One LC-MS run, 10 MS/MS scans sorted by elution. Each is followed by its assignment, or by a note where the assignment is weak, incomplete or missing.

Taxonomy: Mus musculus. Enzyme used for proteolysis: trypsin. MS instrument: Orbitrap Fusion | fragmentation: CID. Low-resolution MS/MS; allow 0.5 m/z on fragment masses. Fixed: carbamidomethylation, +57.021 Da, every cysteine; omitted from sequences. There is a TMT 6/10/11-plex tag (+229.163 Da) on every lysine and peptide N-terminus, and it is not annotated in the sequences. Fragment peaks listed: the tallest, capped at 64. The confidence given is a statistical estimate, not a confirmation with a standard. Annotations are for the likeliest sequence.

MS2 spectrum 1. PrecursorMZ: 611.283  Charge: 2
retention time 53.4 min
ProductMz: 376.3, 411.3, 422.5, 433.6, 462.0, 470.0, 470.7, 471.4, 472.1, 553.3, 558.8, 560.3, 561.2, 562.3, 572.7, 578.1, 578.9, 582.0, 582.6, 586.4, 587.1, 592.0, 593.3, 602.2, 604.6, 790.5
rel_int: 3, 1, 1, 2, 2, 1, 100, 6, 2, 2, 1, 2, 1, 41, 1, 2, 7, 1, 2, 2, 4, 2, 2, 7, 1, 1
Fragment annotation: nothing assigned
Likeliest peptide: none found
Precursor neutral mass: 1220.551 Da

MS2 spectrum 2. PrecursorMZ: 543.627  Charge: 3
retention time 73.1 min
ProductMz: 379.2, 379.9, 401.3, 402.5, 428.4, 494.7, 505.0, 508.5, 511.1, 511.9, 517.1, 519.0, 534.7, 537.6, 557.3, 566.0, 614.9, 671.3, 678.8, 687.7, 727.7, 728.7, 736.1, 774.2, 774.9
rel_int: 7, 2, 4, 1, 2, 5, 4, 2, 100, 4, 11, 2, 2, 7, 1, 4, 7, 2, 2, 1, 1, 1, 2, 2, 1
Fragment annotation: 401.3 y_3 +ILR | 614.9 b_6(2+) | 671.3 b_7(2+) +I | 566.0 b_6-H3PO4(2+) | 511.1 precursor-H3PO4(3+) | 402.5 y_3 iso1
Likeliest peptide: SKT[Phospho]EEDILR
Estimated probability: 0.40
Close rivals: S[Phospho]KTEEDILR (prob. 0.25); something else (prob. 0.35)
Precursor neutral mass: 1627.859 Da

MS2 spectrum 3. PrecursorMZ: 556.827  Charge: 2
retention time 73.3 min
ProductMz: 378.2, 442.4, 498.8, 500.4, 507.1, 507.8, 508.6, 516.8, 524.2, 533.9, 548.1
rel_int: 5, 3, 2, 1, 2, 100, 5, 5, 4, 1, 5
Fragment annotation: nothing assigned
Likeliest peptide: none found
Precursor neutral mass: 1111.639 Da

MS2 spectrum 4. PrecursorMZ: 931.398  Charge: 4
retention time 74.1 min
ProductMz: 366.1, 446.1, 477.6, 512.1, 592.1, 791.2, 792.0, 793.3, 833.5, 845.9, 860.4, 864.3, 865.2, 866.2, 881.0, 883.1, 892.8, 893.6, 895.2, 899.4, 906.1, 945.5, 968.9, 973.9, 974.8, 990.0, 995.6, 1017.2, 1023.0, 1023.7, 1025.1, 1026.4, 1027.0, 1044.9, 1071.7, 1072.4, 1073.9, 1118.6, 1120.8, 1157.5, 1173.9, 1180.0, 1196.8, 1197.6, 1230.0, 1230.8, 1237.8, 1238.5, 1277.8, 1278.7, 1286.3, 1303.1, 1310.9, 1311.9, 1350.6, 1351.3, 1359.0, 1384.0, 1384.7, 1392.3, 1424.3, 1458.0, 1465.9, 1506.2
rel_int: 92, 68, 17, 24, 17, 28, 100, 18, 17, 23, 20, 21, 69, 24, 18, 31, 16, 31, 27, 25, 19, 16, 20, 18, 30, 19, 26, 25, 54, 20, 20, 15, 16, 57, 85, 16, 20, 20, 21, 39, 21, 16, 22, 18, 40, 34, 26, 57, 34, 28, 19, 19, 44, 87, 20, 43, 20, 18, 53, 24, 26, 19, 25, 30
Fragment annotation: nothing assigned
Likeliest peptide: no peptide assigned
Precursor neutral mass: 3721.563 Da

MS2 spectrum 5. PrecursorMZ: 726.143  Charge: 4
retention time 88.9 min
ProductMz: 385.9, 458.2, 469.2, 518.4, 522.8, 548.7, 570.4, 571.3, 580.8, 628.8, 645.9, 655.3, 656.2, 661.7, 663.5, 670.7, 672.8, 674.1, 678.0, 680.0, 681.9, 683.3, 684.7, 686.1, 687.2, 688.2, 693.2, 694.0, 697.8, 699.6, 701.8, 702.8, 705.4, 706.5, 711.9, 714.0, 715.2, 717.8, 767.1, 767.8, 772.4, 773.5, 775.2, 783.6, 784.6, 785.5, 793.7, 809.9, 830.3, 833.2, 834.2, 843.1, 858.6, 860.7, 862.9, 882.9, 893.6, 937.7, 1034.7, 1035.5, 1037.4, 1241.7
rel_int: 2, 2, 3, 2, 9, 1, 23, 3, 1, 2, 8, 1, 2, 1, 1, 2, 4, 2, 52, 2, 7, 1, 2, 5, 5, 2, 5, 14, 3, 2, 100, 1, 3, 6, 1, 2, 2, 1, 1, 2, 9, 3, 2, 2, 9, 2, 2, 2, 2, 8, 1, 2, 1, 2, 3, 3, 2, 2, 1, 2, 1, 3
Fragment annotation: nothing assigned
Likeliest peptide: not identified
Precursor neutral mass: 2900.543 Da

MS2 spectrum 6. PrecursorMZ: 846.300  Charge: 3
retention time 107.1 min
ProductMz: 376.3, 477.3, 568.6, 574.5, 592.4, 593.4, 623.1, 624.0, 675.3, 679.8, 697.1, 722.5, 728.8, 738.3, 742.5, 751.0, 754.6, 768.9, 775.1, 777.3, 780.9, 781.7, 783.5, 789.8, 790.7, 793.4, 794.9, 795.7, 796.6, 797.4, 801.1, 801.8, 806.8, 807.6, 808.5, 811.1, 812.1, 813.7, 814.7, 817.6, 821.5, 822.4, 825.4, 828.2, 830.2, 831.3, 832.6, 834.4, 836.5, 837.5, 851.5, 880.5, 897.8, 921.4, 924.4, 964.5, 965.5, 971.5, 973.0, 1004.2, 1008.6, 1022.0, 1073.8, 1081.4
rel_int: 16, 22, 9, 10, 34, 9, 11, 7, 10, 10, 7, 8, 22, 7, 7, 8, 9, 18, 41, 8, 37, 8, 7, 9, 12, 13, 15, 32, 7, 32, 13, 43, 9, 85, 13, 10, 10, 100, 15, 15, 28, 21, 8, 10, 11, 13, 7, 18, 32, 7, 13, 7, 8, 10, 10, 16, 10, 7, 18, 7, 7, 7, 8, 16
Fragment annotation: nothing assigned
Likeliest peptide: unknown
Precursor neutral mass: 2535.878 Da

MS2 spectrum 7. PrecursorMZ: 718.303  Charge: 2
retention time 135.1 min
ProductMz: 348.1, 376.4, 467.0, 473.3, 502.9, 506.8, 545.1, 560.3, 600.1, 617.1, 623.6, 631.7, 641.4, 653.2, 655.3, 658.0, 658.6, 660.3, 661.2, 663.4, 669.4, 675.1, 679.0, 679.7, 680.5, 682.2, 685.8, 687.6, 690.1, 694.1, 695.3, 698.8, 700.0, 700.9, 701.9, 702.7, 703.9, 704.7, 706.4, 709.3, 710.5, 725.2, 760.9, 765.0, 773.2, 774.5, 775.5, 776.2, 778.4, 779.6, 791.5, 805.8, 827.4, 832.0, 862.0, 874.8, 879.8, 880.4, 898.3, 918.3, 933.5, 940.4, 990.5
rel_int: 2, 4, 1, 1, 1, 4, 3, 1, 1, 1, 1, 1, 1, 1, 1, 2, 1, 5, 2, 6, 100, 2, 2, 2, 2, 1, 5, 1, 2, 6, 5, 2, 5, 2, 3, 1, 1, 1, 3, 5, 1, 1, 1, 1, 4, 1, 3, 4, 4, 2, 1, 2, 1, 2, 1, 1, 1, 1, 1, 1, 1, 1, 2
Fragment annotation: nothing assigned
Likeliest peptide: none found
Precursor neutral mass: 1434.591 Da

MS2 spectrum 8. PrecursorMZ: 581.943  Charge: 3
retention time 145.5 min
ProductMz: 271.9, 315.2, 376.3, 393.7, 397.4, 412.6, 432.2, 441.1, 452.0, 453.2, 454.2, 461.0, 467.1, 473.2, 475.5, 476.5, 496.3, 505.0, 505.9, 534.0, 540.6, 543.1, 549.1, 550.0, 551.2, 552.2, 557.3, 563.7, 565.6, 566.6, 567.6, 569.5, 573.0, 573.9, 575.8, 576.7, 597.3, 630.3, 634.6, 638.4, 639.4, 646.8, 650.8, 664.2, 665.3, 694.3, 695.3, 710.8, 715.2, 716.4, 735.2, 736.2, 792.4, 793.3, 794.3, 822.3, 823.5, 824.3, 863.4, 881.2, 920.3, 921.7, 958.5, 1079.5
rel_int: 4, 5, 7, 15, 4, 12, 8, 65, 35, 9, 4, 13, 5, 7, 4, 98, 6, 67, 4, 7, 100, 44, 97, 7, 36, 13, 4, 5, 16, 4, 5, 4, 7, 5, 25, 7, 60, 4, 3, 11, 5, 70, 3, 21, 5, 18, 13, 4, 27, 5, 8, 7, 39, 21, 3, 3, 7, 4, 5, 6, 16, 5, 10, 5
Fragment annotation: 452.0 y_3 +HS[Phospho]E | 551.2 y_4 +V | 664.2 y_5 +L | 735.2 y_6 +A | 792.4 y_7 +G | 920.3 y_9 +GA | 461.0 y_9(2+) | 638.4 b_4 | 823.5 b_6 +GQ | 441.1 b_7(2+) +G | 476.5 b_8(2+) +A | 505.0 b_9(2+) +G | 1079.5 b_10 +A | 540.6 b_10(2+) | 646.8 b_12(2+) +LV | 715.2 b_13(2+) +H | 694.3 y_7-H3PO4 | 822.3 y_9-H3PO4 | 473.2 b_3-H2O | 549.1 precursor-H3PO4(3+) | 575.8 precursor-H2O(3+) | 552.2 y_4 iso1 | 639.4 b_4 iso1 | 665.3 y_5 iso1 | 793.3 y_7 iso1
Likeliest peptide: GFGFGQGAGALVHS[Phospho]E at M+1
Estimated probability: 0.90
Calculated monoisotopic mass: 1741.8028 Da | Bond coverage: 9 of 14 | Precursor neutral mass: 1742.807 Da (M+1 peak)

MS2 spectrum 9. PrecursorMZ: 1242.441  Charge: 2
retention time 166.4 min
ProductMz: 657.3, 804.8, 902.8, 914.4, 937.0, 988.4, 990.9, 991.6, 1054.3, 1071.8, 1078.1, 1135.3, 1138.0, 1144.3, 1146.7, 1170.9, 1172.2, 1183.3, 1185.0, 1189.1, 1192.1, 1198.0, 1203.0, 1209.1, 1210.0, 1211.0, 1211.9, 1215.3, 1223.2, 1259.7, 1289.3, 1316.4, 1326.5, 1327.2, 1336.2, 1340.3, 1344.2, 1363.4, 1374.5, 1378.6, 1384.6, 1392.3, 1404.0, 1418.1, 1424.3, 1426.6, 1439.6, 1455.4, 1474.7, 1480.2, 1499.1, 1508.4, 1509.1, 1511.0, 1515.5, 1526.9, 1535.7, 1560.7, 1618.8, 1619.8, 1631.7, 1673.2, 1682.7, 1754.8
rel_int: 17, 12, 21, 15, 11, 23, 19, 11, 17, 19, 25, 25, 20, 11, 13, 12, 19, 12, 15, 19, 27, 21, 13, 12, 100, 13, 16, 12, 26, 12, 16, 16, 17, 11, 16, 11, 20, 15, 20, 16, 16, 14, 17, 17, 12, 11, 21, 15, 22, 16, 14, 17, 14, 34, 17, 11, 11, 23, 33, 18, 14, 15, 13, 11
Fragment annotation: nothing assigned
Likeliest peptide: unassigned
Precursor neutral mass: 2482.867 Da

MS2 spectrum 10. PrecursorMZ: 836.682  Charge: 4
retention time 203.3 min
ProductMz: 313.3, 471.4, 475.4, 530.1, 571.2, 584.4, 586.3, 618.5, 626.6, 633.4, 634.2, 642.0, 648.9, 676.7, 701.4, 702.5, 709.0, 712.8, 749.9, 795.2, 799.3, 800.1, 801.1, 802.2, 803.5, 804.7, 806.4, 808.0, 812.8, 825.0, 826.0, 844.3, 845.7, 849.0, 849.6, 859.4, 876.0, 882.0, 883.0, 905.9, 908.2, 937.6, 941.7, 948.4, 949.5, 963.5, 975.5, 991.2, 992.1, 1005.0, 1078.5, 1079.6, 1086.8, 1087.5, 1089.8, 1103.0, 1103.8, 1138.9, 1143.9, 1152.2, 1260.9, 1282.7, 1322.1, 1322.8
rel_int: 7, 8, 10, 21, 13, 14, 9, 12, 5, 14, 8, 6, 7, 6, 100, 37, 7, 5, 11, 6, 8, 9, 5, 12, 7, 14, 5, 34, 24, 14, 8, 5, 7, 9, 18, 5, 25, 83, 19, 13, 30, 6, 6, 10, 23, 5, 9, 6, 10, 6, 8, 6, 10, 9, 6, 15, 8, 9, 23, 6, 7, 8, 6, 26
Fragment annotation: 825.0 y_10(2+) | 975.5 y_14(2+) | 1322.1 y_22(2+) | 882.0 y_22(3+) | 905.9 y_23(3+) +A | 701.4 b_5 | 586.3 b_11(2+) | 799.3 b_17-H3PO4(2+) | 1087.5 y_16(2+) or y_17-H3PO4(2+) | 702.5 b_5 iso1
Likeliest peptide: VEDGAGAAGDVGS[Phospho]ATAGPAQTLFKEEK
Estimated probability: 0.45
Close rivals: VEDGAGAAGDVGSAT[Phospho]AGPAQTLFKEEK (prob. 0.25); something else (prob. 0.30)
Precursor neutral mass: 3342.699 Da